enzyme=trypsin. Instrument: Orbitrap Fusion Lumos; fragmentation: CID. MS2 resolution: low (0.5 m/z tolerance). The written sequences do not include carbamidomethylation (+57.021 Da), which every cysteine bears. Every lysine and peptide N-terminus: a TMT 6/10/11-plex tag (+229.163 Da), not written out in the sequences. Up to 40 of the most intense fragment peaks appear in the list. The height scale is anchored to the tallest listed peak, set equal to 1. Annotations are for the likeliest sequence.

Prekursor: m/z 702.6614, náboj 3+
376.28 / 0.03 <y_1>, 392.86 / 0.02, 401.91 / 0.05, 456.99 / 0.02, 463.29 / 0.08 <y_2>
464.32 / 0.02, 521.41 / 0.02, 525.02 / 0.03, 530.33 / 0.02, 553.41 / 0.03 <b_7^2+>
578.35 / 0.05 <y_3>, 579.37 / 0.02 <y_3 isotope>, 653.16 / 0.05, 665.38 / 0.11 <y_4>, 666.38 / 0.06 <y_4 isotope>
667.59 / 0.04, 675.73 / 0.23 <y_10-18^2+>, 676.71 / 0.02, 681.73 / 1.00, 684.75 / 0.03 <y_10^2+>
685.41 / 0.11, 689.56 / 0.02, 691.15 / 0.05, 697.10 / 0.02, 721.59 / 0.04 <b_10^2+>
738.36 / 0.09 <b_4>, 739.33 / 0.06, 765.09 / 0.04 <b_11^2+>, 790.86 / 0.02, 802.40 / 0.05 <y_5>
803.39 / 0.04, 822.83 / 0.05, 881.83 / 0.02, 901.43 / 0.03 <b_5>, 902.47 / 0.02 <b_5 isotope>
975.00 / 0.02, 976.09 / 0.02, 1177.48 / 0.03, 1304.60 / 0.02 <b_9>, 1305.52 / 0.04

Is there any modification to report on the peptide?
Affirmative: oxidation on M6.

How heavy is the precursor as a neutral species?
Mass (neutral) 2104.962 Da, computed as (m/z − 1.00728) × 3.

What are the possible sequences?
DFMDYM[Oxidation]GAQHSDSK
Confidence: 0.98
Alternative assignments: none

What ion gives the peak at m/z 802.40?
It is y_5 at m/z 802.40: the last 5 residues (HSDSK), charge 1+.

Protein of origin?
Ribosomal oxygenase 1 (RIOX1, Q9H6W3), residues 457 to 470.

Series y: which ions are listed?
y1, y2, y3, y4, y5 and y10.